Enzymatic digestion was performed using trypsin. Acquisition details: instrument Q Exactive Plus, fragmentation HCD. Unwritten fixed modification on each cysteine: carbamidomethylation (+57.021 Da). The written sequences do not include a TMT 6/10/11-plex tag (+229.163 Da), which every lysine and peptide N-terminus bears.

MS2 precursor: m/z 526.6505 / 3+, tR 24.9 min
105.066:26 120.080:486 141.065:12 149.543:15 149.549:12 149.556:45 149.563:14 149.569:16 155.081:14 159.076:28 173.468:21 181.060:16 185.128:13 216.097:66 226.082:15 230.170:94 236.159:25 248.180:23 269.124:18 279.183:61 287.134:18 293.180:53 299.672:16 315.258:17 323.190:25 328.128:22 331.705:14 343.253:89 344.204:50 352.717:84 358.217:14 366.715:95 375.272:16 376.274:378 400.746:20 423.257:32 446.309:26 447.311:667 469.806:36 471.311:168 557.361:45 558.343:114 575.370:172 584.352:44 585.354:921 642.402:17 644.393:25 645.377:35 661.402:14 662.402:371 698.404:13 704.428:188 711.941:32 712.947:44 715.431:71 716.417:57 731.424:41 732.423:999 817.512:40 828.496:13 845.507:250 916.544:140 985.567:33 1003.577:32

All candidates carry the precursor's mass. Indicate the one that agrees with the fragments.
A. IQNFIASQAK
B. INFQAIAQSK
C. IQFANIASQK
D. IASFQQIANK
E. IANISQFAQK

Answer: A (IQNFIASQAK).

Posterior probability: 99%
Identified fragments:
imm(F): 120.080
internal-AS-18: 141.065
internal-AS: 159.076
internal-IA: 185.128
internal-SQ: 216.097
tag ion: 230.170
internal-ASQ-18: 269.124
internal-ASQ: 287.134
a1: 315.258
y4-17^2: 323.190
y4^2: 331.705
b1: 343.253
y5-18^2: 358.217
y1: 376.274
y2: 447.311
b2: 471.311
a3: 557.361
y3-17: 558.343
y3: 575.370
b3: 585.354
y4-18: 644.393
y4-17: 645.377
y4: 662.402
a4: 704.428
y5-18: 715.431
y5-17: 716.417
b4: 732.423
a5: 817.512
b5: 845.507
b6: 916.544
b7-18: 985.567
b7: 1003.577